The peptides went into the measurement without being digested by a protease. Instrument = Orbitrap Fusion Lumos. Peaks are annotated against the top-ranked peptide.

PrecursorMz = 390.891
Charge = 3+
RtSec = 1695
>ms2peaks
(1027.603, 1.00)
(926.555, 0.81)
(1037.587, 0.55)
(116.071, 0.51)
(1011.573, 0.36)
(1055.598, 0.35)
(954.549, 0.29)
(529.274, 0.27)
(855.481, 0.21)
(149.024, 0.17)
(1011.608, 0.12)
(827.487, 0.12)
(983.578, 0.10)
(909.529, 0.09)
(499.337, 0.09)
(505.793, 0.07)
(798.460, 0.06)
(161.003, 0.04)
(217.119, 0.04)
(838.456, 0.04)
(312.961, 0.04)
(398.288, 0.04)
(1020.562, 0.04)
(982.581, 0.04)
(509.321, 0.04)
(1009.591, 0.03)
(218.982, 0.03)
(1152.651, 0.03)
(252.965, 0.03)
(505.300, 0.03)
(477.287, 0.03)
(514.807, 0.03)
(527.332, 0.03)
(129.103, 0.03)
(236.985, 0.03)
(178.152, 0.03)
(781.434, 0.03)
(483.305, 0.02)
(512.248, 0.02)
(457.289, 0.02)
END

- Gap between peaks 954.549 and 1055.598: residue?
  Here the gap is 101.049, a match for threonine (T) with its residue mass of 101.048.

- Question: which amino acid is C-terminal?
  Proline, symbol P.

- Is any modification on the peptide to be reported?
  No, none to report.

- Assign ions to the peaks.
  y1 +P 116.071
y2 +T 217.119
b4 529.274
b6 +LR 798.460
b7 +G 855.481
b8 +V 954.549
b9 +T 1055.598
b4-NH3 512.248
b6-NH3 781.434
b7-NH3 838.456
b9-H2O 1037.587
a7 827.487
a8 926.555
a9 1027.603

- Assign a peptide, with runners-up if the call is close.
  REKDLRGVTP
Match probability: 99%
Next best: none found

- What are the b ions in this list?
  b4, b6, b7, b8 and b9.

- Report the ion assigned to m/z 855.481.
  What appears at m/z 855.481 is b7, namely the first 7 residues (REKDLRG), charge 1+.